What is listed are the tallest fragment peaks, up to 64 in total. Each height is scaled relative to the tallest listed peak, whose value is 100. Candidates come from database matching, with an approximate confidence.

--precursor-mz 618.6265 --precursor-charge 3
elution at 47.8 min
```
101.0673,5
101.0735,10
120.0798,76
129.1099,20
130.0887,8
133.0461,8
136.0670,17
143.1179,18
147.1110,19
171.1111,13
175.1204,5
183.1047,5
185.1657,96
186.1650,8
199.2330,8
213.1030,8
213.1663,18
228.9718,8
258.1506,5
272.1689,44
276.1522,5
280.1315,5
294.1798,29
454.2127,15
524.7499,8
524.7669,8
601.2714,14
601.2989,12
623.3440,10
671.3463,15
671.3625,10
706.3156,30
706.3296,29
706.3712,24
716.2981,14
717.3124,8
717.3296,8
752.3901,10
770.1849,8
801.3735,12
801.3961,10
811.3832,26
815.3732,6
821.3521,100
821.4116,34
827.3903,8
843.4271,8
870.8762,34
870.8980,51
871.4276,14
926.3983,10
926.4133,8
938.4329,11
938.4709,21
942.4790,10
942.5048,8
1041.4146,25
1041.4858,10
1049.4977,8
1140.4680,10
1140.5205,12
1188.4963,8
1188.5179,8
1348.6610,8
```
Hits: {"IVDDYRNYVDFC[+57.0215]FK": 0.99}
Modified residues: carbamidomethylation on C12
Formula: C85H120N20O25S
Theoretical neutral mass: 1852.8454 Da
Mass error: +6.6 ppm
Explained intensity: 46%
Bonds covered: 9 of 13
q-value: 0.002
Observed mass: 1852.858 Da
Order not fixed by the main ion series: Y5-Y8
Labelled peaks: 120.08 (imm. F), 129.11 (imm. R), 130.09 (y1-NH3), 133.05 (imm. C(cam)), 147.11 (y1), 185.17 (a2), 213.17 (b2), 294.18 (y2), 454.21 (y3), 601.27 (y4), 706.33 (y10++), 716.30 (y5), 717.31 (y5 13C), 815.37 (y6), 821.35 (y12++), 870.90 (y13++)

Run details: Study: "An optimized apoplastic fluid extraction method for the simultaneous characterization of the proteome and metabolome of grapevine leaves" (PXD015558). Sample source (organism): Vitis vinifera. The sample: material: leaf apoplastic fluid; extract: apoplastic proteins, methanol/ammonium acetate precipitated, in-gel trypsin digest. The proteins underwent trypsin digestion. The mass spectrometer used for acquisition was TripleTOF 6600.